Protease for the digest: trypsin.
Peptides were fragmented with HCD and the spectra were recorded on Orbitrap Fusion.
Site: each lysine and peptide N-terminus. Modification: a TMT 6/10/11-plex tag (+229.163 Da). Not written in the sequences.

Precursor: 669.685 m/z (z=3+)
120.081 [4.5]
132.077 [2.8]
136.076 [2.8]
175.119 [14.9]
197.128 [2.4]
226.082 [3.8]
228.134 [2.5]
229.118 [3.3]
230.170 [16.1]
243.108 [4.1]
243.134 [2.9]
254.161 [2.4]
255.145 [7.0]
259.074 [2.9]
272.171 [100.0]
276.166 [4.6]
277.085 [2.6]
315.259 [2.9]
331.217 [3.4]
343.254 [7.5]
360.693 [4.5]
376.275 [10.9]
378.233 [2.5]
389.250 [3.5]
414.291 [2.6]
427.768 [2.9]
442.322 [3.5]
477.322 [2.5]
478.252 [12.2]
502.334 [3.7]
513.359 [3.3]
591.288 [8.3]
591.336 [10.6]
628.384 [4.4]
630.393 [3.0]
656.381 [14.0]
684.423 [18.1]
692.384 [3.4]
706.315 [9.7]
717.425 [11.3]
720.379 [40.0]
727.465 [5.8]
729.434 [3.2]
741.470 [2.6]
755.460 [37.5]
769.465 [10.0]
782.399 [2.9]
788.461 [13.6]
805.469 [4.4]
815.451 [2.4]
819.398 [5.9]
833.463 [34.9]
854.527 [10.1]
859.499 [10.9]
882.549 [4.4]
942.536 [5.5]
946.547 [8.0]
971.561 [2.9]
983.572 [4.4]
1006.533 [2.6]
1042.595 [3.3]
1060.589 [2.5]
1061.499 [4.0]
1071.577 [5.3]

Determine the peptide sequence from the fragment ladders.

For precursor m/z 669.685 and charge 3+: neutral mass 2006.033 Da.

Starting from water plus a proton (19.018), the y series reads from the C-terminus:
y1 175.119: +156.101 = R
y2 272.171: +97.052 = P
y? 591.288: +319.117 = a gap that this step does not resolve
y? 706.315: +115.027 = D
y? 819.398: +113.083 = L/I
y? 1061.499: +242.101 = a gap that may be N + Q (this step gives no order)
Last y ion to whole peptide (MH+): 945.54 = a gap that this step does not resolve

The b series is read from the N-terminus and starts from a proton (1.007):
b1 331.217: +330.210 = T with the terminal +229.16
b2 478.252: +147.035 = M(+15.99)
b3 591.336: +113.084 = L/I
b4 720.379: +129.043 = E
b5 833.463: +113.084 = L/I
b6 946.547: +113.084 = L/I
b7 1060.589: +114.042 = N

Joining the ladders at b 1060.589 and y 819.398: 128.06 = Q

Partial sequence: TM(ox)LELLNQLD(319.117 Da)PR. Each L may be isoleucine.

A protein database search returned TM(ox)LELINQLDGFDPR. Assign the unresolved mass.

Gap 319.117 -> GFD (319.117)
Its calculated mass is 2006.035 Da, and the precursor gives 2006.033.

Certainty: confident, 99%
Peak labels: 175.12 y1, 272.17 y2, 591.29 y5, 706.32 y6, 819.40 y7, 1061.50 y9, 331.22 b1, 478.25 b2, 591.34 b3, 720.38 b4, 833.46 b5, 946.55 b6, 1060.59 b7, 254.16 y2-H2O, 255.15 y2-NH3, 656.38 b4-CH4SO, 769.47 b5-CH4SO, 815.45 b5-H2O, 882.55 b6-CH4SO, 692.38 a4, 805.47 a5, 228.13 int IN, 229.12 int LD, 243.11 int NQ, 243.13 int LE, 120.08 imm F, 230.17 intact tag